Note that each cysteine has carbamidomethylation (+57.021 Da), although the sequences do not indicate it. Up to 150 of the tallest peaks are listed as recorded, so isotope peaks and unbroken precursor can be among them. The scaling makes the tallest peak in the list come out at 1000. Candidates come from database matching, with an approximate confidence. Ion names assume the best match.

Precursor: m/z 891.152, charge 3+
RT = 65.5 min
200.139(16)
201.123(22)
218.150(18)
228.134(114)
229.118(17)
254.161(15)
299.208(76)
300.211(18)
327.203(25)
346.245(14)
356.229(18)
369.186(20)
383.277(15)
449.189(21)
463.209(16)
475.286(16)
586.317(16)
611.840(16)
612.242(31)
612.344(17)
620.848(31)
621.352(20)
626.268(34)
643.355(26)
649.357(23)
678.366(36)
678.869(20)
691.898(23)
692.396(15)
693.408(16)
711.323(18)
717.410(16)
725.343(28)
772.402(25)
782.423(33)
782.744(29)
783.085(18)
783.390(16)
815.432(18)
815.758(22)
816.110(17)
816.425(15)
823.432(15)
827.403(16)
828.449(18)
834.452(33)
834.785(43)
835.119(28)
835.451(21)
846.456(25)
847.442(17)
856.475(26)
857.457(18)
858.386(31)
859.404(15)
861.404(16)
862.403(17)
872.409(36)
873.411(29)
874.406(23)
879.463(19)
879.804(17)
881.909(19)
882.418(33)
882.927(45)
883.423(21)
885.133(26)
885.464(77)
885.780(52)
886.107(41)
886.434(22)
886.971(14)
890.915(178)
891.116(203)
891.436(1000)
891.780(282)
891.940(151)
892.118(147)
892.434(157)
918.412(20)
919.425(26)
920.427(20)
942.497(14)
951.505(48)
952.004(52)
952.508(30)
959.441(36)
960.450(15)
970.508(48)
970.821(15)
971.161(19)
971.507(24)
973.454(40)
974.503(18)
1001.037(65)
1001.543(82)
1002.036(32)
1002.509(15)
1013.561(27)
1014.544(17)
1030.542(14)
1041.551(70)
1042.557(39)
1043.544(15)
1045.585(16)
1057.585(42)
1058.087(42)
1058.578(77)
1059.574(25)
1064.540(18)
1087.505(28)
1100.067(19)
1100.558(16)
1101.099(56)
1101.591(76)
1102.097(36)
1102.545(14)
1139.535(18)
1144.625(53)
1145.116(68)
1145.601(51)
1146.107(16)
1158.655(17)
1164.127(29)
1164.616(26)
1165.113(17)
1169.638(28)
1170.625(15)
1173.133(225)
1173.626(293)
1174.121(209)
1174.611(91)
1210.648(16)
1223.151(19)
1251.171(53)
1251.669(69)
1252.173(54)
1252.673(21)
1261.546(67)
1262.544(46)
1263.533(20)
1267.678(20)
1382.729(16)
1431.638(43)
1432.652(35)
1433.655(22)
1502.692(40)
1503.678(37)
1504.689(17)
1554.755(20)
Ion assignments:
- y2, 218.150
- y3, 346.245
- y4, 475.286
- y6, 717.410
- y7, 846.456
- y9, 1045.585
- y16^2+, 951.505
- y17^2+, 1001.037
- y18^2+, 1057.585
- y19^2+, 1101.099
- y20^2+, 1144.625
- y21^2+, 1173.133
- y23^2+, 1251.171
- y23^3+, 834.452
- b3, 228.134
- b4, 327.203
- y2-NH3, 201.123
- y5-H2O, 586.317
- y7-H2O, 828.449
- y12-H2O^2+, 691.898
- y16-H2O^2+, 942.497
- y21-H2O^2+, 1164.127
- a3, 200.139
- a4, 299.208
- parent-NH3^3+, 885.464
- a4 isotope, 300.211
- y12-H2O^2+ isotope, 692.396
- y23^3+ isotope, 834.785
- y23^3+ 2nd isotope, 835.119
- y23^3+ 3rd isotope, 835.451
- y16^2+ isotope, 952.004
- y16^2+ 2nd isotope, 952.508
- y17^2+ isotope, 1001.543
- y17^2+ 2nd isotope, 1002.036
- y18^2+ isotope, 1058.087
- y19^2+ isotope, 1101.591
- y19^2+ 2nd isotope, 1102.097
- y21^2+ isotope, 1173.626
- y21^2+ 2nd isotope, 1174.121
- y23^2+ isotope, 1251.669
- y23^2+ 2nd isotope, 1252.173
- y23^2+ 3rd isotope, 1252.673
Best match: GLGVGSSLVEEDKLELAKELEEKAK, 0.99
PTMs: none | Chemical formula: C116H199N29O42 | Calculated monoisotopic mass: 2670.4327 Da | Explained intensity: 32% | Bond coverage: 14 of 24 | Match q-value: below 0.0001 | Protein match: Phosphoglycerate kinase (Esi_0151_0005, D8LFP9) | Precursor neutral mass: 2670.434 Da | Residues the ladder does not order: G1-L2, E10-L16, A17-K18, L20-E21, A24-K25

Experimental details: Source species: Ectocarpus siliculosus. Sample conditions: strain: Ec32; material: histones from isolated nuclei; extract: acid-extracted histones, SDS-PAGE gel band, protease digest. Proteins were digested with trypsin. Acquired on Q Exactive HF-X with HCD.